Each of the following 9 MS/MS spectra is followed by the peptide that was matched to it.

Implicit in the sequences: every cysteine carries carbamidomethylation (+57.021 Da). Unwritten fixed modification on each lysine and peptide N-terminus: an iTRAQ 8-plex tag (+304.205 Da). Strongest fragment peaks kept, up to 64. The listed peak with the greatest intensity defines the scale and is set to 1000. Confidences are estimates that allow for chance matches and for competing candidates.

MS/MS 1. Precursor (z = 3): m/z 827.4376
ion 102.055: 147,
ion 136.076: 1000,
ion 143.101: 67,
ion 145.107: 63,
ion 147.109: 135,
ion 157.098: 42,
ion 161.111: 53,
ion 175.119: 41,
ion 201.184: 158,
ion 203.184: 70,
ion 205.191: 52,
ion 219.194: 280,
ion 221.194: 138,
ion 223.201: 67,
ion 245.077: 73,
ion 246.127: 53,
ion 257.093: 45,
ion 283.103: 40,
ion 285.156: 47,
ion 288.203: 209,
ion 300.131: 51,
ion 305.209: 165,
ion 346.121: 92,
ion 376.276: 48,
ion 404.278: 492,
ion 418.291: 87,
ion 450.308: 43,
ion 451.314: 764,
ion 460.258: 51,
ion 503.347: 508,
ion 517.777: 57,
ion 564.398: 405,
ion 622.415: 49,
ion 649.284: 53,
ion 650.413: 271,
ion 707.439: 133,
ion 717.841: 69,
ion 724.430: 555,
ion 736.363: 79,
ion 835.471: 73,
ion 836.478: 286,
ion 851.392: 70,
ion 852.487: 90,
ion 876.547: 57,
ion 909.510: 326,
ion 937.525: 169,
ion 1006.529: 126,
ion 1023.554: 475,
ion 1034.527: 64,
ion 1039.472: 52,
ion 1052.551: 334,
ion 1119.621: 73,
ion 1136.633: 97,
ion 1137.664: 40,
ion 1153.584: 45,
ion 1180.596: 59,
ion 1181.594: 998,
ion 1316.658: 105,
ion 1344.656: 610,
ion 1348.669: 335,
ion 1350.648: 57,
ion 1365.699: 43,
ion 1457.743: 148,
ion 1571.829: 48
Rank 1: VVFGETDEYINGQCLK 99%
Formula: C96[13C]14H174N26[15N]2O34S
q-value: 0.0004
Precursor neutral mass: 2479.291 Da
Residues the ladder does not order: none
Fragment annotation: imm E = 102.055 | imm Y = 136.076 | int. DE = 245.077 | int. ING = 285.156 | int. NGQ = 300.131 | whole tag = 305.209 | int. ETD = 346.121 | b1+ = 404.278 | y1+ = 451.314 | b2+ = 503.347 | y2+ = 564.398 | a3+ = 622.415 | b3+ = 650.413 | b4+ = 707.439 | y3+ = 724.430 | b5+ = 836.478 | y4+ = 852.487 | y5+ = 909.510 | b6+ = 937.525 | y6-NH3+ = 1006.529 | y6+ = 1023.554 | b7+ = 1052.551 | y7+ = 1136.633 | b8+ = 1181.594 | a9+ = 1316.658 | b9+ = 1344.656 | b10+ = 1457.743

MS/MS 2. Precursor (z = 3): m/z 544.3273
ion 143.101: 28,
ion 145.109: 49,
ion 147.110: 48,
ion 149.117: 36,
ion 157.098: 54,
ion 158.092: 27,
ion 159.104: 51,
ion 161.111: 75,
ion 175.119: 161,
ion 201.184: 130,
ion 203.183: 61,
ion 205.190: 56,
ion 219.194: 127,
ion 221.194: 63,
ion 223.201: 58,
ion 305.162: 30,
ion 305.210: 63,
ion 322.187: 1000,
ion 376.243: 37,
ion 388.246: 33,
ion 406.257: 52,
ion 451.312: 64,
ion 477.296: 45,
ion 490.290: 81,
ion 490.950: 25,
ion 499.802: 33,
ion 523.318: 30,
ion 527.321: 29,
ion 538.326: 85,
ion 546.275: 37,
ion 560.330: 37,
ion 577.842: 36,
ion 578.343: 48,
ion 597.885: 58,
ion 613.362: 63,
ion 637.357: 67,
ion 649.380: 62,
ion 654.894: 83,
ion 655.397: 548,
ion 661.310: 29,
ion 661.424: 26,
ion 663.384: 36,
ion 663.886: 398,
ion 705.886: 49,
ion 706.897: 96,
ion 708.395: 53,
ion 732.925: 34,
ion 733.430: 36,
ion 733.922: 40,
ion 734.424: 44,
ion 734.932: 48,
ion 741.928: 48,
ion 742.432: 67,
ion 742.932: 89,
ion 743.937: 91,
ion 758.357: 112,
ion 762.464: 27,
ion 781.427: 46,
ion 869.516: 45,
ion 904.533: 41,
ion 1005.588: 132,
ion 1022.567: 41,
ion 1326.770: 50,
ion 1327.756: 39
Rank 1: TATAIKDFR 99%
Formula: C59[13C]14H123N19[15N]2O20
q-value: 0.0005
Precursor neutral mass: 1629.960 Da
Residues the ladder does not order: none
Fragment annotation: y1-NH3+ = 158.092 | y1+ = 175.119 | y2-NH3+ = 305.162 | whole tag = 305.210 | y2+ = 322.187 | b1+ = 406.257 | b2+ = 477.296 | y6++ = 527.321 | precursor-H2O+++ = 538.326 | b3-H2O+ = 560.330 | y7++ = 577.842 | b3+ = 578.343 | b6++ = 597.885 | y8++ = 613.362 | b4+ = 649.380 | b7++ = 655.397 | b5+ = 762.464 | y4+ = 869.516

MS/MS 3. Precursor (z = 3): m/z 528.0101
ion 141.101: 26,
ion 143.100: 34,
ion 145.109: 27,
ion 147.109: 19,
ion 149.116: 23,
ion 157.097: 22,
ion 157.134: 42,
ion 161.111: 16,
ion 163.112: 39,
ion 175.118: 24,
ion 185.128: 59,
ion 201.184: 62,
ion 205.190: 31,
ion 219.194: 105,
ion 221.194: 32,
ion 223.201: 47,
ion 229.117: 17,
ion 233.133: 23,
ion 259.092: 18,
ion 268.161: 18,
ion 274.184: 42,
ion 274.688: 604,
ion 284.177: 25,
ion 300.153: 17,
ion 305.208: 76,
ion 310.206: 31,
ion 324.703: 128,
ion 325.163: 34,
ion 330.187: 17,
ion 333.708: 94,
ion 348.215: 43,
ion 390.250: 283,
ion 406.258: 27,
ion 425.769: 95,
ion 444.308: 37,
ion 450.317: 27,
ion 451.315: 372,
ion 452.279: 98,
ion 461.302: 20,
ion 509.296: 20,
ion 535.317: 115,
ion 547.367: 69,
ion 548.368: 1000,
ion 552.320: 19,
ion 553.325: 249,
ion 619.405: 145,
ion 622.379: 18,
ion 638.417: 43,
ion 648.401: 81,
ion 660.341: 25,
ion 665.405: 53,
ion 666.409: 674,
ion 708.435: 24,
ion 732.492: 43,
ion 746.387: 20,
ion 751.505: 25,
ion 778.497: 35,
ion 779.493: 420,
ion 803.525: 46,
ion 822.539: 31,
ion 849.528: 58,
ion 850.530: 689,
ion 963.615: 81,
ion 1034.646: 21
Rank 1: FTILALAPK 99%
Formula: C62[13C]14H128N16[15N]2O17
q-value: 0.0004
Precursor neutral mass: 1581.008 Da
Residues the ladder does not order: none
Fragment annotation: int. LA-CO = 157.134 | int. LA = 185.128 | y2++ = 274.688 | y3++ = 310.206 | y1+ = 451.315 | b1+ = 452.279 | b2-H2O+ = 535.317 | y2+ = 548.368 | b2+ = 553.325 | y3+ = 619.405 | a3+ = 638.417 | b3-H2O+ = 648.401 | b3+ = 666.409 | y4+ = 732.492 | b4+ = 779.493 | y5+ = 803.525 | a5+ = 822.539 | b5+ = 850.530 | b6+ = 963.615 | b7+ = 1034.646

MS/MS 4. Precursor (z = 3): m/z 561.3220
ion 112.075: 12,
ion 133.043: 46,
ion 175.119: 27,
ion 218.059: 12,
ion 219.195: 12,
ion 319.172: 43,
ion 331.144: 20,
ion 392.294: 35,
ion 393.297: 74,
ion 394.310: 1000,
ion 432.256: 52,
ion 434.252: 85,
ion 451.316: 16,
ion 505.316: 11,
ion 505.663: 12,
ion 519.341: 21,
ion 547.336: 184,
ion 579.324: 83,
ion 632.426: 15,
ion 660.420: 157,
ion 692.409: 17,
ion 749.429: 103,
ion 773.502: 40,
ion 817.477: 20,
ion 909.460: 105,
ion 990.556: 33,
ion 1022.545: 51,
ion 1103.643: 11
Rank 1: ELILCGLFLGSR 99%
Formula: C69[13C]7H128N19[15N]O20S
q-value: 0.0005
Precursor neutral mass: 1680.944 Da
Residues the ladder does not order: G10-S11
Fragment annotation: imm C(cam) = 133.043 | y1+ = 175.119 | int. CG = 218.059 | y3+ = 319.172 | int. LCG = 331.144 | y4+ = 432.256 | b1+ = 434.252 | a2+ = 519.341 | b2+ = 547.336 | y5+ = 579.324 | a3+ = 632.426 | b3+ = 660.420 | y6+ = 692.409 | y7+ = 749.429 | b4+ = 773.502 | y8+ = 909.460 | b6+ = 990.556 | y9+ = 1022.545 | b7+ = 1103.643

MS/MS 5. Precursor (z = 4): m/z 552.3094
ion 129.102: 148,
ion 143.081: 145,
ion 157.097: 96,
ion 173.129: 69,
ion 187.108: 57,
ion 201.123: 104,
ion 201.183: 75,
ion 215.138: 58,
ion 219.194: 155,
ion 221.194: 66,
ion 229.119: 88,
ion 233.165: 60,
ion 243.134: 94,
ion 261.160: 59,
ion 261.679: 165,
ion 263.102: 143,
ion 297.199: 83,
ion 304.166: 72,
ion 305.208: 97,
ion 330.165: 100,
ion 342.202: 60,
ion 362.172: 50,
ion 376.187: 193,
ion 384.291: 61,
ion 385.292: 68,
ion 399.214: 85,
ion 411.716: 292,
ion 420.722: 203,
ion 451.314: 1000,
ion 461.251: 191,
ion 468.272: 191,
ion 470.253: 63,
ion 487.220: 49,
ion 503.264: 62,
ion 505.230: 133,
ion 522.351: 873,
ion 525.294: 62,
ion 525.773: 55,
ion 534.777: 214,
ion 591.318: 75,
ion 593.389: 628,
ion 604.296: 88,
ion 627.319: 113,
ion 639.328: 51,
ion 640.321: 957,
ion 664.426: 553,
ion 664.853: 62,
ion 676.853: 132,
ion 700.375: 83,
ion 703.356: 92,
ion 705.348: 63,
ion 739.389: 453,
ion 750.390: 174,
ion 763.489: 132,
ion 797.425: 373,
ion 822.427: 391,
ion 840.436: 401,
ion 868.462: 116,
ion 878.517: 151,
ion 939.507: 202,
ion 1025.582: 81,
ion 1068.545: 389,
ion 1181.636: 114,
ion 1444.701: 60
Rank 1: YGDVTVELFDVAAAK 99%
Formula: C87[13C]14H160N22[15N]2O30
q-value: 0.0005
Precursor neutral mass: 2205.208 Da
Residues the ladder does not order: none
Fragment annotation: int. AA = 143.081 | int. VT-CO = 173.129 | int. VT = 201.123 | int. EL-CO = 215.138 | int. VE = 229.119 | int. LF-CO = 233.165 | int. EL = 243.134 | int. LF = 261.160 | y2++ = 261.679 | int. FD = 263.102 | y3++ = 297.199 | whole tag = 305.208 | int. TVE = 330.165 | int. VEL = 342.202 | int. FDV = 362.172 | int. LFD = 376.187 | y1+ = 451.314 | b1+ = 468.272 | int. ELFD = 505.230 | y2+ = 522.351 | b2+ = 525.294 | y3+ = 593.389 | b3+ = 640.321 | y4+ = 664.426 | b4+ = 739.389 | y5+ = 763.489 | b5-H2O+ = 822.427 | b5+ = 840.436 | y6+ = 878.517 | b6+ = 939.507 | y7+ = 1025.582 | b7+ = 1068.545 | b8+ = 1181.636

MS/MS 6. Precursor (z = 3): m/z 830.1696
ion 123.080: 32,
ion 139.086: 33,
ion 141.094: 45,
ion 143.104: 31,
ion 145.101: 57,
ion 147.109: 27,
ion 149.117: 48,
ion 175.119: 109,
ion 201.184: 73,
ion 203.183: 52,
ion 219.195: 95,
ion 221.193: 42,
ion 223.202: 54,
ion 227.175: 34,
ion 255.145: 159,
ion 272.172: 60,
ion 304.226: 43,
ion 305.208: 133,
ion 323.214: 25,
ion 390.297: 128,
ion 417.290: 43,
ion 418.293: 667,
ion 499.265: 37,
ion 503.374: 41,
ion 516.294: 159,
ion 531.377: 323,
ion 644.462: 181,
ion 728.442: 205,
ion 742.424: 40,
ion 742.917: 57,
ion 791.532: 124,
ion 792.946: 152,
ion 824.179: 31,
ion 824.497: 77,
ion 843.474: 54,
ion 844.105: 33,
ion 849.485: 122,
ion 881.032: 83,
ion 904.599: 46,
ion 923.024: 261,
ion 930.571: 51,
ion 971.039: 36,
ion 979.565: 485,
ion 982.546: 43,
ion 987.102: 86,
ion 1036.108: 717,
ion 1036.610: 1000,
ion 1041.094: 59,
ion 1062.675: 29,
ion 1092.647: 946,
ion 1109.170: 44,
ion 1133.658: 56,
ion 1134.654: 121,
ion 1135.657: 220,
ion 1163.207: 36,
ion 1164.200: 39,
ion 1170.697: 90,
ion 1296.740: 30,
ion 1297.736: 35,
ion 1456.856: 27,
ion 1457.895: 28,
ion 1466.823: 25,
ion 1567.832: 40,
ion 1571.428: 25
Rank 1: LILFITGLSNIRDVIPFPR 99%
Formula: C111[13C]7H194N29[15N]O28
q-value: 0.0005
Precursor neutral mass: 2487.487 Da
Residues the ladder does not order: L8-R12, P16-F17
Fragment annotation: y1+ = 175.119 | int. IL = 227.175 | y2-NH3+ = 255.145 | y2+ = 272.172 | a1+ = 390.297 | b1+ = 418.293 | y4-NH3+ = 499.265 | y4+ = 516.294 | b2+ = 531.377 | b3+ = 644.462 | y6+ = 728.442 | y13++ = 742.424 | b4+ = 791.532 | y14++ = 792.946 | precursor-NH3+++ = 824.497 | y7+ = 843.474 | y15++ = 849.485 | b13++ = 881.032 | y16++ = 923.024 | b14++ = 930.571 | y17-NH3++ = 971.039 | y17++ = 979.565 | y8-NH3+ = 982.546 | b15++ = 987.102 | y18++ = 1036.108 | y18++ isotope = 1036.610 | b7+ = 1062.675 | b17++ = 1109.170 | y13-NH3+ = 1466.823

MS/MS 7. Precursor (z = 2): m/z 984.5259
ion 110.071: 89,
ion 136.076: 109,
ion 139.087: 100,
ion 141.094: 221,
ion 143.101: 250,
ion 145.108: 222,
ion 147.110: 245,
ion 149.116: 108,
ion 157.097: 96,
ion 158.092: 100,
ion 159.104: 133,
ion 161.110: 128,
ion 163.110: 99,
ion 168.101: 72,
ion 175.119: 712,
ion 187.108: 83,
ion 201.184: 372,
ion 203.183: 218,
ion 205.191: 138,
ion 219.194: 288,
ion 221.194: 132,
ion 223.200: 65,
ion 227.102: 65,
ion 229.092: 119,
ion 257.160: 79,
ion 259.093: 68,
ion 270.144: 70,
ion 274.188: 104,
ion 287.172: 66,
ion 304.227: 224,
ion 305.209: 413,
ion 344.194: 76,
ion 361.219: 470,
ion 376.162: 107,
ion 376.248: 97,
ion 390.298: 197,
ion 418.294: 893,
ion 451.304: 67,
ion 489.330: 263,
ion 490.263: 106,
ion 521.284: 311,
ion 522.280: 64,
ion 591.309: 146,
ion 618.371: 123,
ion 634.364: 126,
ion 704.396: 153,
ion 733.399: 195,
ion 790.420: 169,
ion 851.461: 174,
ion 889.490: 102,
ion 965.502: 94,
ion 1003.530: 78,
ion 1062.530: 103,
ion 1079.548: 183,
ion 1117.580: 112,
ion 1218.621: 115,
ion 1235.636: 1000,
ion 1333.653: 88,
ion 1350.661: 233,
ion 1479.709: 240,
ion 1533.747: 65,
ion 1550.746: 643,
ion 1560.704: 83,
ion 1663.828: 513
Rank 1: IAEDGVNNFLTESVR 99%
Formula: C78[13C]7H138N23[15N]O29
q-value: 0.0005
Precursor neutral mass: 1967.037 Da
Residues the ladder does not order: none
Fragment annotation: int. GV = 157.097 | y1-NH3+ = 158.092 | y1+ = 175.119 | int. SV = 187.108 | int. NN = 229.092 | y2-NH3+ = 257.160 | y2+ = 274.188 | y3-NH3+ = 344.194 | y3+ = 361.219 | int. NNF = 376.162 | a1+ = 390.298 | b1+ = 418.294 | b2+ = 489.330 | y4+ = 490.263 | y5+ = 591.309 | b3+ = 618.371 | y6+ = 704.396 | b4+ = 733.399 | b5+ = 790.420 | y7+ = 851.461 | b6+ = 889.490 | y8+ = 965.502 | b7+ = 1003.530 | y9-NH3+ = 1062.530 | y9+ = 1079.548 | b8+ = 1117.580 | y11-NH3+ = 1218.621 | y11+ = 1235.636 | y12-NH3+ = 1333.653 | y12+ = 1350.661 | y13+ = 1479.709 | y14+ = 1550.746

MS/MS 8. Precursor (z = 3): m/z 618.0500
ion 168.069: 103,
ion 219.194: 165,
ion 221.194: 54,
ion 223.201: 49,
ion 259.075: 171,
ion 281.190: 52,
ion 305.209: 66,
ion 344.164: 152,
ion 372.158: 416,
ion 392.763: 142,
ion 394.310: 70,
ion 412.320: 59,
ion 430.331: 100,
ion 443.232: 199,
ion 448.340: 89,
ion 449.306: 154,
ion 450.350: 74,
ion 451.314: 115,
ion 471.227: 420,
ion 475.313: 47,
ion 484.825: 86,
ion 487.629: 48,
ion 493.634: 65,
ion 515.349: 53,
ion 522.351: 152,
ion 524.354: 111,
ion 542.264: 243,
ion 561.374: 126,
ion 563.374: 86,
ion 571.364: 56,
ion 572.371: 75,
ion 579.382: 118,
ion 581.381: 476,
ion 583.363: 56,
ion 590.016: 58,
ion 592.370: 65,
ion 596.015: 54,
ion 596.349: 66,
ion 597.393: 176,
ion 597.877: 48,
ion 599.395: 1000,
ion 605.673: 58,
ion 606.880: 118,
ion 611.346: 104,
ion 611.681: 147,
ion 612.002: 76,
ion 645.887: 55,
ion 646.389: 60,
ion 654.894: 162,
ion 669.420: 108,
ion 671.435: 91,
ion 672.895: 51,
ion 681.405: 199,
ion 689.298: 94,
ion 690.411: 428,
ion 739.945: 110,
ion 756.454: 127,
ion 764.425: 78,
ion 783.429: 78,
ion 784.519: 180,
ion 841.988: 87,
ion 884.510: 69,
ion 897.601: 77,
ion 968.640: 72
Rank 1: GLPVLLAQSFAK 90%
Formula: C73[13C]14H146N20[15N]2O21
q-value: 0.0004
Precursor neutral mass: 1851.128 Da
Residues the ladder does not order: G1-L2
Fragment annotation: whole tag = 305.209 | y1+ = 451.314 | b2+ = 475.313 | y2+ = 522.351 | b3+ = 572.371 | y3+ = 669.420 | b4+ = 671.435 | y4+ = 756.454 | b5+ = 784.519 | y5+ = 884.510 | b6+ = 897.601 | b7+ = 968.640

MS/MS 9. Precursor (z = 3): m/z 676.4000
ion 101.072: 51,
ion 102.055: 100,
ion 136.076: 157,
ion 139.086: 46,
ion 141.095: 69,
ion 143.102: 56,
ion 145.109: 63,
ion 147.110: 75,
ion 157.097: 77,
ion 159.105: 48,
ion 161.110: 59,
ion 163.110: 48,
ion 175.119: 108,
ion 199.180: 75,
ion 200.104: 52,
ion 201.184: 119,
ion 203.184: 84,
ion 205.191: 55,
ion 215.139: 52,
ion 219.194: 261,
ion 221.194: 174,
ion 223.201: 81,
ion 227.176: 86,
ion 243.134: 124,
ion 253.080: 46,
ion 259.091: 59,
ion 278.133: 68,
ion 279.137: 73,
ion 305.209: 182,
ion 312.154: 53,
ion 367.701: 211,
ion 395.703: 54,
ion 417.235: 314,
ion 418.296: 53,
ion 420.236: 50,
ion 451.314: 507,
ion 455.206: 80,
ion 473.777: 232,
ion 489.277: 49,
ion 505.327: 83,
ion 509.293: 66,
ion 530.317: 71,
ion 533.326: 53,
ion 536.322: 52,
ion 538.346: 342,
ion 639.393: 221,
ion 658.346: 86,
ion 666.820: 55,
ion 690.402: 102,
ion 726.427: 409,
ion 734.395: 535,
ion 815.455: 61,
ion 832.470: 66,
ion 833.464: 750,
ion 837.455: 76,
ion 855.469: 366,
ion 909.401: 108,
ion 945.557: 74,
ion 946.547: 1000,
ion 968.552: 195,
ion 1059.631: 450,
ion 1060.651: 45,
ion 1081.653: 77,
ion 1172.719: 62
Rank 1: TVNDVLLLESTSK 99%
Formula: C75[13C]14H155N21[15N]2O29
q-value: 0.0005
Precursor neutral mass: 2026.178 Da
Residues the ladder does not order: T1-V2, N3-D4
Fragment annotation: imm E = 102.055 | int. LL-CO = 199.180 | int. LE-CO = 215.139 | int. LL = 227.176 | int. LE = 243.134 | whole tag = 305.209 | y1+ = 451.314 | b2+ = 505.327 | y2+ = 538.346 | y3+ = 639.393 | y4+ = 726.427 | b4+ = 734.395 | b5-H2O+ = 815.455 | b5+ = 833.464 | y5-H2O+ = 837.455 | y5+ = 855.469 | b6+ = 946.547 | y6+ = 968.552 | b7+ = 1059.631 | b8+ = 1172.719

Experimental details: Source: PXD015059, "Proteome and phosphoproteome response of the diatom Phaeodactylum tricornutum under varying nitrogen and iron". The sample derives from Phaeodactylum tricornutum. Protease for the digest: trypsin. Spectrometer: LTQ Orbitrap Velos.